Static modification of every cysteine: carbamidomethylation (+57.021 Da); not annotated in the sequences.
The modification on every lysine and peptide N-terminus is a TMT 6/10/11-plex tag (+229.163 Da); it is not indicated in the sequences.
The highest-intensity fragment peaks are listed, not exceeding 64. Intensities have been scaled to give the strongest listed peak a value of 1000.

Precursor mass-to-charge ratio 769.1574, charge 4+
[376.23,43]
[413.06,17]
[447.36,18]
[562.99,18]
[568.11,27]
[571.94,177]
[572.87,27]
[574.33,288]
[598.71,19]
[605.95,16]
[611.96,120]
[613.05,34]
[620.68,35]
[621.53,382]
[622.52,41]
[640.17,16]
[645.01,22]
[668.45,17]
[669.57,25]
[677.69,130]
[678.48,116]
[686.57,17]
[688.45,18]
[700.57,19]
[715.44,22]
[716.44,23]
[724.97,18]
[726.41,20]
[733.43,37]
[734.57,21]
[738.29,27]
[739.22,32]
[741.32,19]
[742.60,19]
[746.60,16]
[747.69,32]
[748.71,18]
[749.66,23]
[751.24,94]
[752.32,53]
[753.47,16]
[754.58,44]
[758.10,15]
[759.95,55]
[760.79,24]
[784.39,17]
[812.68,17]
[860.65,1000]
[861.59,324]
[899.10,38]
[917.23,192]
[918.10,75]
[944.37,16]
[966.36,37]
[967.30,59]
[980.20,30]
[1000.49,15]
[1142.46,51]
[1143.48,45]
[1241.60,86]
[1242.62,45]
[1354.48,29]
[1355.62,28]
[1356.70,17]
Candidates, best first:
* YIDYDNEVIPFNNIFYPITHK: very high
Chemical formula: C141[13C]8H215N29[15N]2O39
Precursor error: +0.1 ppm
Bond coverage: 6 of 20
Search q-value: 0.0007
Interpreted peaks:
[376.23,43] <y1>
[413.06,17] <?>
[447.36,18] <?>
[562.99,18] <?>
[568.11,27] <?>
[571.94,177] <b7²⁺>
[572.87,27] <?>
[574.33,288] <y12³⁺>
[598.71,19] <?>
[605.95,16] <?>
[611.96,120] <y13³⁺>
[613.05,34] <?>
[620.68,35] <?>
[621.53,382] <b8²⁺ or b3>
[622.52,41] <?>
[640.17,16] <?>
[645.01,22] <?>
[668.45,17] <?>
[669.57,25] <?>
[677.69,130] <b9²⁺>
[678.48,116] <?>
[686.57,17] <?>
[688.45,18] <?>
[700.57,19] <?>
[715.44,22] <?>
[716.44,23] <?>
[724.97,18] <?>
[726.41,20] <?>
[733.43,37] <?>
[734.57,21] <?>
[738.29,27] <y10²⁺>
[739.22,32] <?>
[741.32,19] <?>
[742.60,19] <?>
[746.60,16] <?>
[747.69,32] <?>
[748.71,18] <?>
[749.66,23] <?>
[751.24,94] <?>
[752.32,53] <?>
[753.47,16] <?>
[754.58,44] <?>
[758.10,15] <?>
[759.95,55] <?>
[760.79,24] <?>
[784.39,17] <b4>
[812.68,17] <?>
[860.65,1000] <y12²⁺>
[861.59,324] <?>
[899.10,38] <?>
[917.23,192] <y13²⁺>
[918.10,75] <?>
[944.37,16] <?>
[966.36,37] <?>
[967.30,59] <?>
[980.20,30] <?>
[1000.49,15] <?>
[1142.46,51] <b7>
[1143.48,45] <b7 isotope>
[1241.60,86] <b8>
[1242.62,45] <b8 isotope>
[1354.48,29] <?>
[1355.62,28] <?>
[1356.70,17] <?>

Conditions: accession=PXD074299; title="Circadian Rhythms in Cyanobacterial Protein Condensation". The biological source of the sample is Synechococcus elongatus PCC 7942 = FACHB-805. The study asks how the circadian clock controls glycogen metabolism in the cyanobacterium Synechococcus elongatus PCC 7942, focusing on rhythmic condensation of glycogen synthase GlgA. Cells collected at dawn and dusk were separated into insoluble pellet and soluble supernatant fractions, and their proteomes were compared by TMT-labelled quantitative proteomics. Experimental condition: strain: PCC 7942; time: dawn; extract: soluble supernatant fraction. Proteins were proteolysed with trypsin. Peptides were fragmented with CID and the spectra were recorded on Orbitrap Fusion Lumos. Fragment tolerance: 0.5 m/z.